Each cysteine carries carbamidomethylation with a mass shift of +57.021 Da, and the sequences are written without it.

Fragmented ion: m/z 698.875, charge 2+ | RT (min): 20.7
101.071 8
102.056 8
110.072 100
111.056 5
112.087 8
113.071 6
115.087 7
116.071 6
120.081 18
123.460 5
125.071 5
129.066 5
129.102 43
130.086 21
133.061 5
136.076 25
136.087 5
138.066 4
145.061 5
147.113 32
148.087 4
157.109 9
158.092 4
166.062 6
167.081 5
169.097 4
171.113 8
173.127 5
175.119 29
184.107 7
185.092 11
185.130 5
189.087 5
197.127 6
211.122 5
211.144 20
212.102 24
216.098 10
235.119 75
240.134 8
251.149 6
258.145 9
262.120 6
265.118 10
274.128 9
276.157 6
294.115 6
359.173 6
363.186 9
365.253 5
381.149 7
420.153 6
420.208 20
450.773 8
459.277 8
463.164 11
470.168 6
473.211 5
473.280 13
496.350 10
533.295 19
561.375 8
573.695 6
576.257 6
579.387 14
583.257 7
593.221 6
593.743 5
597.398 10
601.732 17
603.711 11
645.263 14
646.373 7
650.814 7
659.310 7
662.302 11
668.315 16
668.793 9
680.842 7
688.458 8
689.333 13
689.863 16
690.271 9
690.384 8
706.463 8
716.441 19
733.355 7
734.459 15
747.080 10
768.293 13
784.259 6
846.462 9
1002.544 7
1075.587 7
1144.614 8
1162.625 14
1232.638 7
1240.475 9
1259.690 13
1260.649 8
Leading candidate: HPSSTLQILGSEK
Estimated confidence: almost certain, 99%
Molecular formula: C60H101N17O21
Calculated mass: 1395.7358 Da
Bond coverage: 9 of 12
Species: Plasmodium falciparum
Order not shown by the fragments: S4-Q7
Explained peaks: 101.071: Q immonium, 102.056: E immonium, 110.072: H immonium, 129.102: y1-H2O, 130.086: y1-NH3, 147.113: y1, 235.119: b2, 258.145: y2-H2O, 276.157: y2, 363.186: y3, 420.208: y4, 533.295: y5, 646.373: y6, 689.863: parent-H2O 2+, 733.355: b7-H2O, 846.462: b8-H2O, 1075.587: y10, 1144.614: y11-H2O, 1162.625: y11, 1232.638: b12-H2O, 1259.690: y12

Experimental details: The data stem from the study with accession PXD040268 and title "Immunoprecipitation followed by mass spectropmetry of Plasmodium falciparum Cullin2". Sample species: Plasmodium falciparum 3D7. Conditions of this sample: material: asexual blood-stage parasites (saponin-isolated); genotype: PfCullin-2-cDDHA knock-in (HA-tagged); treatment: bait PfCullin-2-HA; extract: anti-HA immunoprecipitate. Proteolysis: trypsin. Which instrument and fragmentation? Q Exactive HF and HCD.